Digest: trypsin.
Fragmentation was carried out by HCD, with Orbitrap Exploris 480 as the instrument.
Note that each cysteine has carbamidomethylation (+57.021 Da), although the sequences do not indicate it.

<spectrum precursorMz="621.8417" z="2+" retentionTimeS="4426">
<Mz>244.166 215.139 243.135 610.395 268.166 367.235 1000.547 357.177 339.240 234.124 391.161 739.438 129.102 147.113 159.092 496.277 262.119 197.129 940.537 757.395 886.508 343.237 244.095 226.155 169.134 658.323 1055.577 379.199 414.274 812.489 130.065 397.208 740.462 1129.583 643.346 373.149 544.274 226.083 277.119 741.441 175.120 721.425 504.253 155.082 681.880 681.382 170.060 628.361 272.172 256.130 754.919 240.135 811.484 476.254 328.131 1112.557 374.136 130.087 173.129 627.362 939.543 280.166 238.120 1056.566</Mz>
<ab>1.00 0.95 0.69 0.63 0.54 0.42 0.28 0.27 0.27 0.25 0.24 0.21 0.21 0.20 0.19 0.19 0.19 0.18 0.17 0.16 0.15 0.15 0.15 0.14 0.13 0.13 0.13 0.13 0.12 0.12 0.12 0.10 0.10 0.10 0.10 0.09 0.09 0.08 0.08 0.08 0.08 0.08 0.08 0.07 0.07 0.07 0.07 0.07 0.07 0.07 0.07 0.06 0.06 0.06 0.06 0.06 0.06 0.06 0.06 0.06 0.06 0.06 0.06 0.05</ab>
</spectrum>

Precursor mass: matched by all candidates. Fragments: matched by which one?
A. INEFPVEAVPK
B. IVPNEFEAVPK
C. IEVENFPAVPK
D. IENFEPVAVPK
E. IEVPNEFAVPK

IENFEPVAVPK, labeled D.

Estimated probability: 99%
Matched peaks: 244.17 y2 | 215.14 a2 | 243.14 b2 | 610.40 y6 | 268.17 int(PVA) | 367.24 int(PVAV) | 1000.55 y9 | 357.18 b3 | 234.12 int(NF-CO) | 391.16 int(ENF) | 739.44 y7 | 129.10 y1-H2O | 147.11 y1 | 262.12 int(NF) | 197.13 int(PV) | 886.51 y8 | 343.24 y3 | 244.10 int(EN) | 226.16 y2-H2O | 169.13 int(PV-CO) | 414.27 y4 | 397.21 int(EPVA) | 1129.58 y10 | 373.15 int(ENF-H2O) | 226.08 int(EN-H2O) | 277.12 int(FE) | 721.43 y7-H2O | 504.25 b4 | 476.25 a4 | 1112.56 y10-NH3 | 130.09 y1-NH3